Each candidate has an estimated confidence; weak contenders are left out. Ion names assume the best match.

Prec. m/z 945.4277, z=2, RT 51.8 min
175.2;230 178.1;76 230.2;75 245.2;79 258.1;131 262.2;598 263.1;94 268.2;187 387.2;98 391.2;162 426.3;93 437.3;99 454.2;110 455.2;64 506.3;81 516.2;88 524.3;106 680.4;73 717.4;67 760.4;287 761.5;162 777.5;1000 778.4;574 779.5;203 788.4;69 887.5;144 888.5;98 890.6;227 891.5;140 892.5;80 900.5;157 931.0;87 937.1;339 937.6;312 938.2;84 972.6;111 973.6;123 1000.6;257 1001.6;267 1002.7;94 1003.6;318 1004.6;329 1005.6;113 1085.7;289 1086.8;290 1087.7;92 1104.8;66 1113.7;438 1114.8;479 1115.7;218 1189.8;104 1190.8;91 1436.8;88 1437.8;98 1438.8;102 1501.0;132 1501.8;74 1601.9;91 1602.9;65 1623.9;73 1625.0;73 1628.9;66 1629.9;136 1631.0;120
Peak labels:
y1	175.2
y2	262.2
y3	391.2
y5	680.4
y6	777.5
y7	890.6
y8	1003.6
y10	1189.8
y12	1436.8
b2	268.2
b4	454.2
b7	788.4
b8	887.5
b9	1000.6
b10	1113.7
b14	1628.9
y2-NH3	245.2
b4-NH3	437.3
b5-NH3	524.3
a4	426.3
a9	972.6
a7 or y6-NH3	760.4
y9-NH3 or a10	1085.7
y6 iso1	778.4
b8 iso1	888.5
y7 iso1	891.5
y10 iso1	1190.8
y12 iso1	1437.8
Top candidate: (-17.03)-QRGESC(+57.02)SVLLPC(+57.02)EESR
Posterior probability: 99%
Runners-up: none
Precursor mass error: +0.1 ppm | Matched intensity: 54% | Bonds covered: 11 of 15 | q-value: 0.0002 | Order not fixed by the main ion series: Q1-R2, G3-E4, S5-C6, C12-E13

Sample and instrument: Enzyme: trypsin. Fragmentation = HCD. Fragment tolerance: 0.5 m/z.